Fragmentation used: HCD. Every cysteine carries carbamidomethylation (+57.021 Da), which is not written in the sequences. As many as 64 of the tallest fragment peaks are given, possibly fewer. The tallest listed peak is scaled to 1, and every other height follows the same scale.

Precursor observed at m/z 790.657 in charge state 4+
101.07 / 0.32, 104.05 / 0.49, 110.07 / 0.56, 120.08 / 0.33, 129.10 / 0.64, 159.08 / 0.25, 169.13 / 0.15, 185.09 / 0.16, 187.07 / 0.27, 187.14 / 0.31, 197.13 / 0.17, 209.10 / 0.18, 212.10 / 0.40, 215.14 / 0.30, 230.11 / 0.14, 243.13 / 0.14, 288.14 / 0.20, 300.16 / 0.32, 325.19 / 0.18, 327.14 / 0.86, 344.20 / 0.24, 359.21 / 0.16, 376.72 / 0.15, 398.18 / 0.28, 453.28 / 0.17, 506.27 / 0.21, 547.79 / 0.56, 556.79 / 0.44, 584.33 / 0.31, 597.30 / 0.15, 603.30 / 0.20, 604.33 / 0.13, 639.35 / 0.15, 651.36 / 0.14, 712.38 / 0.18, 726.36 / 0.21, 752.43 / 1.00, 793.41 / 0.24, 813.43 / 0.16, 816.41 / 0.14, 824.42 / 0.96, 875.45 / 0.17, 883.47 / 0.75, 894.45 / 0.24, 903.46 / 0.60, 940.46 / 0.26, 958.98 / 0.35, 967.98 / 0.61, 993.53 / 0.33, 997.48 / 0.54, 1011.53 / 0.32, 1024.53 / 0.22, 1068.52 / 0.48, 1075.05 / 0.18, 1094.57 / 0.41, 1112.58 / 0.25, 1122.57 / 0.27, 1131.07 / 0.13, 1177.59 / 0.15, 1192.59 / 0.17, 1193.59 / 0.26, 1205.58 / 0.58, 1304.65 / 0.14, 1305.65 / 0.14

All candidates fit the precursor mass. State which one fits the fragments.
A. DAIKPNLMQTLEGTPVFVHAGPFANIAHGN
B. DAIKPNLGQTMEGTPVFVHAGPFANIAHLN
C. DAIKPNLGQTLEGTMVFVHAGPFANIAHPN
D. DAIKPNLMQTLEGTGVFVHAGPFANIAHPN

Candidate A.

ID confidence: 99%
Peak annotations: 327.14 (y3) | 398.18 (y4) | 940.46 (y9) | 997.48 (y10) | 1068.52 (y11) | 1205.58 (y12) | 603.30 (y12++) | 1304.65 (y13) | 726.36 (y14++) | 824.42 (y16++) | 903.46 (y18++) | 967.98 (y19++) | 1024.53 (y20++) | 1075.05 (y21++) | 187.07 (b2) | 300.16 (b3) | 639.35 (b6) | 752.43 (b7) | 376.72 (b7++) | 883.47 (b8) | 1011.53 (b9) | 506.27 (b9++) | 1112.58 (b10) | 556.79 (b10++) | 894.45 (y18-H2O++) | 958.98 (y19-H2O++) | 993.53 (b9-H2O) | 1094.57 (b10-H2O) | 547.79 (b10-H2O++) | 604.33 (b11-H2O++) | 159.08 (a2) | 169.13 (int. PV-CO) | 187.14 (int. TL-CO) | 197.13 (int. PV) | 209.10 (int. HA) | 212.10 (int. PN) | 215.14 (int. TL) | 230.11 (int. QT) | 243.13 (int. LE) | 325.19 (int. PNL) | 344.20 (int. PVF) | 453.28 (int. IKPN) | 651.36 (int. PVFVHA) | 101.07 (immonium Q) | 104.05 (immonium M) | 110.07 (immonium H) | 120.08 (immonium F) | 1305.65 (y13 isotope)